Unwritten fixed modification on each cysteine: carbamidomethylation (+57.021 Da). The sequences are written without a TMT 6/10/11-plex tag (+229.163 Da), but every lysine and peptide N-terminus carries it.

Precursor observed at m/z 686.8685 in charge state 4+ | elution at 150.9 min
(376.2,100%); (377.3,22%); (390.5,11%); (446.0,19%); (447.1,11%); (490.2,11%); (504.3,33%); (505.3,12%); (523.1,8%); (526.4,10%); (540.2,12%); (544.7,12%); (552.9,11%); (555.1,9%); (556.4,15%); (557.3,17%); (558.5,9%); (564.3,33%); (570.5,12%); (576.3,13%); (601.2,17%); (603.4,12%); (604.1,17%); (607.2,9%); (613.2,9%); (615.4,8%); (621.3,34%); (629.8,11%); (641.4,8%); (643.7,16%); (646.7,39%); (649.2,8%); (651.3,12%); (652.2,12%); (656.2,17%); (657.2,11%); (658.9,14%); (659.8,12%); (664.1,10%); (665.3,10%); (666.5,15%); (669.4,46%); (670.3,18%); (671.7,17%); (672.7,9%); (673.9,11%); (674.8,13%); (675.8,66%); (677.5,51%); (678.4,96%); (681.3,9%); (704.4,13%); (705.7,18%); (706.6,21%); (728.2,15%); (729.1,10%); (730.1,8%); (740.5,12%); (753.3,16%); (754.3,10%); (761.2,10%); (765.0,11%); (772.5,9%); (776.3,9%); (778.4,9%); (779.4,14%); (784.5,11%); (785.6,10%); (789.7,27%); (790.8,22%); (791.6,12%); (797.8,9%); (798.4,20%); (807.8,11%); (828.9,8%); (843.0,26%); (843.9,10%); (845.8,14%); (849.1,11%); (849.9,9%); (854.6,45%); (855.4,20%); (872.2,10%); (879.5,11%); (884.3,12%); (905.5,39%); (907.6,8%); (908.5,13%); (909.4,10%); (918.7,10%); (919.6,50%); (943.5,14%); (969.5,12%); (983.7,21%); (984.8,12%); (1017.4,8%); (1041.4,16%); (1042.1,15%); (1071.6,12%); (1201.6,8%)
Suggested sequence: LGRDDVLLELGPSIEEDCQK [firm]
Mass error: -0.7 ppm
Share of listed intensity explained: 22%
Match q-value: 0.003
From protein: Myeloid differentiation primary response protein MyD88 (MYD88, Q99836)
Location: 96-115
Organism: Homo sapiens
Stretches of unproven order: G2-E9, G11-I14, D17-C18
Matched peaks:
y1 376.2
y1 M+1 377.3
y2 504.3
y2 M+1 505.3
b3 or b8^2 556.4
b9^2 621.3
b10^2 677.5
y4 779.4
b14^2 854.6
y5 908.5
y5 M+1 909.4
b16^2 983.7
y19^2 1201.6

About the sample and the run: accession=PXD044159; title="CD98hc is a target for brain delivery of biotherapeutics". The sample was prepared from Homo sapiens. Proteolysis: trypsin. Peptides were fragmented with CID and the spectra were recorded on Orbitrap Fusion. The fragment scans are low resolution (about ±0.5 m/z).